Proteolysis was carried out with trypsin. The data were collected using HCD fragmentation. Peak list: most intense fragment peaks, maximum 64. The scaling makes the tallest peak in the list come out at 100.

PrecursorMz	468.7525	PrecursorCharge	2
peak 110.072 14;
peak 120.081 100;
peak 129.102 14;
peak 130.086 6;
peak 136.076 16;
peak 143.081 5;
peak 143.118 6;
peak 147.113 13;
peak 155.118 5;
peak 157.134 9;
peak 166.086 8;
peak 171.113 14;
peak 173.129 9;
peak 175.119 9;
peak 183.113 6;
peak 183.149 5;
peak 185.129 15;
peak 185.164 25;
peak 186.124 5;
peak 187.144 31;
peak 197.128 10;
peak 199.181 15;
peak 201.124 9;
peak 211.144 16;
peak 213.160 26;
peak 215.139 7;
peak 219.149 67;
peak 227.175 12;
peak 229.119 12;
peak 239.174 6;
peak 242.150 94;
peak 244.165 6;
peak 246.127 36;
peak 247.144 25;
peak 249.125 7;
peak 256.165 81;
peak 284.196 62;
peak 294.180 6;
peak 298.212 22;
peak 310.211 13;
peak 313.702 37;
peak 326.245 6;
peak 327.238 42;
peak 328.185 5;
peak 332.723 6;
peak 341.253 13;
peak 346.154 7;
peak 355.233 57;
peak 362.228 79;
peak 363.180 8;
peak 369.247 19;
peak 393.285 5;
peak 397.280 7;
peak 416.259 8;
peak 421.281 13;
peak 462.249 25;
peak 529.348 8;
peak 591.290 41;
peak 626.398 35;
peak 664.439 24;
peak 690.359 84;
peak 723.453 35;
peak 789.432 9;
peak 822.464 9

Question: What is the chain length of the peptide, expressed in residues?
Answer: It has 8 residues.

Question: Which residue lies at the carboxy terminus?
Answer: R, that is, arginine.

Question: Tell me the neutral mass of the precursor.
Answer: The calculation (m/z − 1.00728) × 2 returns 935.490 Da.

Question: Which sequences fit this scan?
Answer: FVVEVMGR
Certainty: very strong, 99%
Other possibilities: -

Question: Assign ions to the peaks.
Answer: 120.08 (imm F); 175.12 (y1); 219.15 (a2); 247.14 (b2); 328.19 (int. VVE); 346.15 (y3-NH3); 363.18 (y3); 462.25 (y4); 591.29 (y5); 690.36 (y6); 789.43 (y7)

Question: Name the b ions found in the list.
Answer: b2.

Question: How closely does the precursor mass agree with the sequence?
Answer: The expected m/z is 468.7522, making the error +0.6 ppm.

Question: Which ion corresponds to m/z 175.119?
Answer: Peak m/z 175.119 -> y1: the last residue (R), charge 1+.